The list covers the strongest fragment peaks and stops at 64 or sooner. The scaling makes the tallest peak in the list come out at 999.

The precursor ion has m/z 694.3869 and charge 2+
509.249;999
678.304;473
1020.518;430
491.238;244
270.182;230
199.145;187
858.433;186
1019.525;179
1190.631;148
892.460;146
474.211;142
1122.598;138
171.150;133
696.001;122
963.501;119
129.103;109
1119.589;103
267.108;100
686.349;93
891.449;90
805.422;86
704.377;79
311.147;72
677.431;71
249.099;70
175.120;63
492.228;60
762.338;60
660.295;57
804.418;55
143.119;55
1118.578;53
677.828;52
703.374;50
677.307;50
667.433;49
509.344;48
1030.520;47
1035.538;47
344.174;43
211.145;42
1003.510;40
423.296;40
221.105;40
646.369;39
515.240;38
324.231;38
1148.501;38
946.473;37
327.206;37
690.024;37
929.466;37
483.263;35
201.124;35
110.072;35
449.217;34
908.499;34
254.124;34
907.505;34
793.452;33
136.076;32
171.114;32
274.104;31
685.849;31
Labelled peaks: 171.150 a(2), 175.120 y(1), 199.145 b(2), 270.182 b(3), 686.349 y(7)-NH3, 703.374 y(7), 804.418 y(8), 891.449 y(9), 1019.525 y(11), 1118.578 y(12)
Proposed sequence: VVAVGASTGGTEALR
Confidence: high, 99%
Not ruled out: none
Elemental formula: C58H102N18O21
Mass error: +9.0 ppm
Backbone bonds with an ion: 7 of 14
Precursor neutral mass: 1386.759 Da
Order not shown by the fragments: G5-A6, G9-L14

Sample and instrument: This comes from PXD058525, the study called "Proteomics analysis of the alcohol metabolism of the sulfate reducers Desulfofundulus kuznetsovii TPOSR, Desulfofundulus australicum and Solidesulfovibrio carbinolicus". The protein sample was treated with trypsin for digestion. Instrument: Orbitrap Exploris 480; fragmentation: HCD.